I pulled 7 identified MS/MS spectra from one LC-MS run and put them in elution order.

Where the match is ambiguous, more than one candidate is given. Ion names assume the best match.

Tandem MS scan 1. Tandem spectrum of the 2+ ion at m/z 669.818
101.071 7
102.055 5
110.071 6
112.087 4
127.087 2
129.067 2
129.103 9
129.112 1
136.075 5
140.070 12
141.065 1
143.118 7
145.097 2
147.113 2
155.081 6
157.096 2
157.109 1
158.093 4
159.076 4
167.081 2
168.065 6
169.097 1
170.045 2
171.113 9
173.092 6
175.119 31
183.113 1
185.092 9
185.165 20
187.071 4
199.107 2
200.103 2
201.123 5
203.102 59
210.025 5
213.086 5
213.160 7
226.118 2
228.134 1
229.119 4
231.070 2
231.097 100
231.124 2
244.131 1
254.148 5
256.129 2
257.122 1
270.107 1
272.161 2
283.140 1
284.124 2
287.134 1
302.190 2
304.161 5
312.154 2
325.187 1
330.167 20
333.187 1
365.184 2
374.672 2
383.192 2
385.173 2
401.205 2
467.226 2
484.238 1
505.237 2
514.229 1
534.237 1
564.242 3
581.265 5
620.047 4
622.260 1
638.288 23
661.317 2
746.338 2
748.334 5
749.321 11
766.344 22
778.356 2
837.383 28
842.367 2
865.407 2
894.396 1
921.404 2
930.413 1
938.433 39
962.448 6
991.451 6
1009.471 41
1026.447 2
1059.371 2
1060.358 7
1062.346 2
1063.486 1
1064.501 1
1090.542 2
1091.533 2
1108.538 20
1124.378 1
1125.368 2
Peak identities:
* 231.097 = b2
* 203.102 = a2
* 1009.471 = y9
* 938.433 = y8
* 175.119 = y1
* 837.383 = y7
* 638.288 = y5
* 766.344 = y6
* 330.167 = b3
* 1108.538 = y10
* 749.321 = y6-NH3
* 171.113 = VA internal
* 143.118 = VA-CO internal
* 101.071 = immonium Q
* 173.092 = AT internal
* 991.451 = y9-H2O
* 155.081 = AT-H2O internal
* 748.334 = y6-H2O
* 304.161 = y2
* 213.086 = b2-H2O
* 254.148 = VAT-H2O internal
* 201.123 = EV-CO internal
* 136.075 = immonium Y
* 581.265 = y4
* 102.055 = immonium E
* 112.087 = immonium R-NH3
* 158.093 = y1-NH3
* 229.119 = EV internal
* 564.242 = y4-NH3
* 467.226 = y3
* 145.097 = AT-CO internal
* 226.118 = ATA-H2O internal
* 272.161 = VAT internal
* 312.154 = b3-H2O
* 505.237 = y9++
* 383.192 = b4-H2O
* 921.404 = y8-NH3
* 401.205 = b4
* 200.103 = AQ internal
* 374.672 = y6-H2O++
* 157.109 = y1-H2O
* 287.134 = y2-NH3
* 484.238 = b5-H2O
* 129.112 = immonium R
* 244.131 = ATA internal
Peptide call: TEVATAQGNYER, 0.99
Modified residues: none | Chemical formula: C55H87N17O22 | Monoisotopic mass: 1337.6212 Da

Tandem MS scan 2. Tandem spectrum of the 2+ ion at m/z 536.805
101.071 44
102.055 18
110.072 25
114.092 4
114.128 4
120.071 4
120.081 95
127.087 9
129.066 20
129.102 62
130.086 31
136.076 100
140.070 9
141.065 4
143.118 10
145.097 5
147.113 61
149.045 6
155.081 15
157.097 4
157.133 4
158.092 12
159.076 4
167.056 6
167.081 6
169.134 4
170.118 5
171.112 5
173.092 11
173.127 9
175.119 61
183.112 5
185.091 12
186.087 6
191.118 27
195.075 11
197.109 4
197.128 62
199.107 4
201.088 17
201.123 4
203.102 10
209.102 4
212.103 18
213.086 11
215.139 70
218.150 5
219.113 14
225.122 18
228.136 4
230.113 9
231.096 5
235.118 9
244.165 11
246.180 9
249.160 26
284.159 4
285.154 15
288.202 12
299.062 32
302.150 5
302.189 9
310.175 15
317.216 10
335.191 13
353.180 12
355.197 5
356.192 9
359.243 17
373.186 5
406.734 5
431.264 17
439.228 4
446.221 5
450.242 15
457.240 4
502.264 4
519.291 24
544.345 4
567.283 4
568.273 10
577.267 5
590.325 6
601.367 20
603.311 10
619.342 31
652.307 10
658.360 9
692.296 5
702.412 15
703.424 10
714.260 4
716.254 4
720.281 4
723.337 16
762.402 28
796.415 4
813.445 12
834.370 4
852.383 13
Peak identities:
* 215.139 = a2
* 129.102 = y1-H2O
* 147.113 = y1
* 101.071 = immonium Q
* 130.086 = y1-NH3
* 601.367 = y6
* 225.122 = b2-H2O
* 102.055 = a1
* 431.264 = y4
* 285.154 = GIN internal
* 702.412 = y7
* 813.445 = y8-NH3
* 353.180 = b3-H2O
* 317.216 = y3
* 356.192 = GINA internal
* 246.180 = y2
* 406.734 = y8-H2O++
* 544.345 = y5
Peptide call: EIQTGINAVK, 0.99
Modified residues: none | Chemical formula: C46H81N13O16 | Monoisotopic mass: 1071.5924 Da

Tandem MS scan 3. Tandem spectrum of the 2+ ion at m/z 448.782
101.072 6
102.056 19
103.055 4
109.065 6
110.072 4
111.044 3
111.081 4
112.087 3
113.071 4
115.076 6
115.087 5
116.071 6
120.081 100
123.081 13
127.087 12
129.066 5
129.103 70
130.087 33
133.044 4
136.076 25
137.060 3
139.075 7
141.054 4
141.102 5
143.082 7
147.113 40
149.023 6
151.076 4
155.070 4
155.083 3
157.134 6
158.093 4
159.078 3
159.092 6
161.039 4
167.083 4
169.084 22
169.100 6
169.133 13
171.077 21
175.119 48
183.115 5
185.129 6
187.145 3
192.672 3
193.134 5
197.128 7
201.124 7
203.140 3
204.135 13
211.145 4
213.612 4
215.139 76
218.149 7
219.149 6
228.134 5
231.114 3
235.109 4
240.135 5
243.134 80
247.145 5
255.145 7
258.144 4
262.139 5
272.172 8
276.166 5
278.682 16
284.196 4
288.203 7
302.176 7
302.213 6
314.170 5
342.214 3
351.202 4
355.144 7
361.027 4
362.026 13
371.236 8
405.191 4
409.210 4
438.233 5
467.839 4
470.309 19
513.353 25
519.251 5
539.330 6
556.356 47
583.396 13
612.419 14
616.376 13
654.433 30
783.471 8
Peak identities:
* 243.134 = b2
* 215.139 = a2
* 175.119 = y1
* 654.433 = y6
* 102.056 = immonium E
* 470.309 = y4
* 583.396 = y5
* 783.471 = y7
* 272.172 = y2
* 371.236 = y3
* 255.145 = y2-NH3
* 314.170 = b3
* 158.093 = y1-NH3
* 284.196 = AIV internal
* 112.087 = immonium R-NH3
Peptide call: LEAIVVPR, 0.99
Modified residues: none | Chemical formula: C41H73N11O11 | Monoisotopic mass: 895.5491 Da

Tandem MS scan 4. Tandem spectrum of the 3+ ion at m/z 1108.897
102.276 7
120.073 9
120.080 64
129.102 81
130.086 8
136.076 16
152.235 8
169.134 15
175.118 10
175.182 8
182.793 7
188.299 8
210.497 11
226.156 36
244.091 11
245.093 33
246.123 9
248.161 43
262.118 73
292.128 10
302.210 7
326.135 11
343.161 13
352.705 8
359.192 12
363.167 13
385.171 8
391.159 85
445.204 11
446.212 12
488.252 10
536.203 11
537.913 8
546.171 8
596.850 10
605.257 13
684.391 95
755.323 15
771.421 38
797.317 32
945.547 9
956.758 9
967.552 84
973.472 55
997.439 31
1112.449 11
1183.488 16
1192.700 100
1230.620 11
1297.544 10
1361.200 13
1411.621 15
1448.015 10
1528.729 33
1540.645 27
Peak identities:
* 1192.700 = y11
* 684.391 = y6
* 391.159 = b3
* 967.552 = y9
* 129.102 = y1-H2O
* 262.118 = b2
* 120.080 = immonium F
* 248.161 = y2
* 771.421 = y7
* 226.156 = KP internal
* 245.093 = b2-NH3
* 136.076 = immonium Y
* 605.257 = b5
* 343.161 = NEV internal
* 363.167 = a3
* 359.192 = y3-H2O
* 244.091 = NE internal
* 292.128 = YQ internal
* 596.850 = y11++
* 488.252 = PVYQ internal
* 385.171 = PGET internal
* 130.086 = y1-NH3
Peptide call: FNEVDPVYQASKPGETASPDPKPVSPPLETK, 0.90
Modified residues: none | Chemical formula: C149H230N36O50 | Monoisotopic mass: 3323.6562 Da

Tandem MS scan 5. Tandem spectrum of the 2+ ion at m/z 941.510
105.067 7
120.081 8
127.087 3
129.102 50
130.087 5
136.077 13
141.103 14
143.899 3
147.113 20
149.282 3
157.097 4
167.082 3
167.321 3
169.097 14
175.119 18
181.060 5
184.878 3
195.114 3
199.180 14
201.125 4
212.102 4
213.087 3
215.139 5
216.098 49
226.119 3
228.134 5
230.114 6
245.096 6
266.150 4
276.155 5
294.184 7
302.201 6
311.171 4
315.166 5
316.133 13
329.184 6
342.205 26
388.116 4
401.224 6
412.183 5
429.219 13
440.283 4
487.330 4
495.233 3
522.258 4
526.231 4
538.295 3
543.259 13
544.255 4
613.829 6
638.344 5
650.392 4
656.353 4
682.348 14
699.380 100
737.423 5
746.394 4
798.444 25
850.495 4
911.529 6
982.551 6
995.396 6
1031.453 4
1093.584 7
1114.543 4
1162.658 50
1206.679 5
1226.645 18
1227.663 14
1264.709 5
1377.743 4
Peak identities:
* 699.380 = y7
* 1162.658 = y12-CH4SO
* 342.205 = b3
* 798.444 = y8
* 1226.645 = y12
* 175.119 = y1
* 682.348 = y7-NH3
* 199.180 = a2
* 429.219 = PM(+15.99)AI internal
* 316.133 = PM(+15.99)A internal
* 230.114 = ATG internal
* 911.529 = y9
* 982.551 = y10
* 613.829 = y12++
* 638.344 = b6-H2O
* 315.166 = VNT internal
* 1377.743 = b13
* 656.353 = b6
* 212.102 = ATG-H2O internal
* 538.295 = b5-NH3
Peptide call: LIDVNTPM(+15.99)AIVPPTATGR, 0.90
Modified residues: oxidation on M8 | Chemical formula: C82H140N22O26S | Monoisotopic mass: 1881.0030 Da

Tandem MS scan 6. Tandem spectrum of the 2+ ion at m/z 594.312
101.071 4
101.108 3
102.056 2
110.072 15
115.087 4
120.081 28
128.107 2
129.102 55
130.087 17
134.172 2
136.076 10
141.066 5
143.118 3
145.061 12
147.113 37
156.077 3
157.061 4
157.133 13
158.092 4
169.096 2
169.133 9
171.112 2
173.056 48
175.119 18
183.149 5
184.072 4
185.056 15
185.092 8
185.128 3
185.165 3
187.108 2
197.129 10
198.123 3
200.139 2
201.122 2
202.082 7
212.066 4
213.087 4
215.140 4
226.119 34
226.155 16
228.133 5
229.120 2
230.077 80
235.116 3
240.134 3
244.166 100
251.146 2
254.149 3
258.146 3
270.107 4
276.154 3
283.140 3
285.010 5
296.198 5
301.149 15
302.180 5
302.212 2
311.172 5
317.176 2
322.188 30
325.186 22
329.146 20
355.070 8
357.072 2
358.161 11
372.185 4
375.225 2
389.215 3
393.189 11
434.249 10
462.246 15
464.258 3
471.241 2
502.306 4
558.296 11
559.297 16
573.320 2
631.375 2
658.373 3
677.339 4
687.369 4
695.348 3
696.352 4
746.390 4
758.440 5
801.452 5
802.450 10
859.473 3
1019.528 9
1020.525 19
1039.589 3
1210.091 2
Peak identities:
* 230.077 = b2
* 129.102 = y1-H2O
* 147.113 = y1
* 329.146 = b3
* 130.087 = y1-NH3
* 301.149 = a3
* 358.161 = IED internal
* 202.082 = a2
* 746.390 = y6
* 212.066 = b2-H2O
* 276.154 = y2
* 258.146 = y2-H2O
* 859.473 = y7
* 101.108 = immonium K
* 102.056 = immonium E
* 471.241 = IEDI internal
Peptide call: NDVIEDIIEK, 0.95
Modified residues: none | Chemical formula: C51H86N12O20 | Monoisotopic mass: 1186.6081 Da

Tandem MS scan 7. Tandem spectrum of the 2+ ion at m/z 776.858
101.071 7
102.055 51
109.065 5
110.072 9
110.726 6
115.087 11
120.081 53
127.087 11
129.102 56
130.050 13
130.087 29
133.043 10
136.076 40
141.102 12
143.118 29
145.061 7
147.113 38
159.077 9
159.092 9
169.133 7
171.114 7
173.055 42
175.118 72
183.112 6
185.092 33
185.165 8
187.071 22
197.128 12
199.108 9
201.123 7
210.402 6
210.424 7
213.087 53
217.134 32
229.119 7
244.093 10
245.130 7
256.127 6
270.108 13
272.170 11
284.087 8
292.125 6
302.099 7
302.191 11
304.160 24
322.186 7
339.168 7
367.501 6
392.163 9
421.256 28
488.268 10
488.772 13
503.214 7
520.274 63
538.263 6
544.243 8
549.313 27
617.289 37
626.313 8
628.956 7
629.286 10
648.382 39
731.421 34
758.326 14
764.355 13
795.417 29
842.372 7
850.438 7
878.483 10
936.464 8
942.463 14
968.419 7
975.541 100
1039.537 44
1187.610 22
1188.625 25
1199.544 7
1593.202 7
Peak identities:
* 975.541 = y8-CH4SO
* 175.118 = y1
* 520.274 = y8++
* 120.081 = immonium F
* 102.055 = immonium E
* 1039.537 = y8
* 173.055 = b2
* 648.382 = y5
* 731.421 = y6-CH4SO
* 795.417 = y6
* 421.256 = y3
* 549.313 = y4
* 878.483 = y7-CH4SO
* 392.163 = PFM(+15.99) internal
* 284.087 = b3-H2O
* 626.313 = y10++
* 145.061 = a2
* 101.071 = immonium Q
* 302.099 = b3
Peptide call: DGEPDPFM(+15.99)VQFVR, 0.99
Modified residues: oxidation on M8 | Chemical formula: C69H101N17O22S | Monoisotopic mass: 1551.7028 Da

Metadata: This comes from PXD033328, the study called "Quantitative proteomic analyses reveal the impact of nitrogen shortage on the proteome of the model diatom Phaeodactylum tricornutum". Sample: Phaeodactylum tricornutum. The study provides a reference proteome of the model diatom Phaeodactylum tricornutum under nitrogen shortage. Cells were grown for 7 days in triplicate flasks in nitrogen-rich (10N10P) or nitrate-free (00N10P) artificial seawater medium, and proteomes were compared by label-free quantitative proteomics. Recorded for this sample: strain: Pt1 CCMP2561; material: cells; time: 7 days. Enzymatic digestion was performed using trypsin. Instrument and fragmentation method: Q Exactive HF, HCD.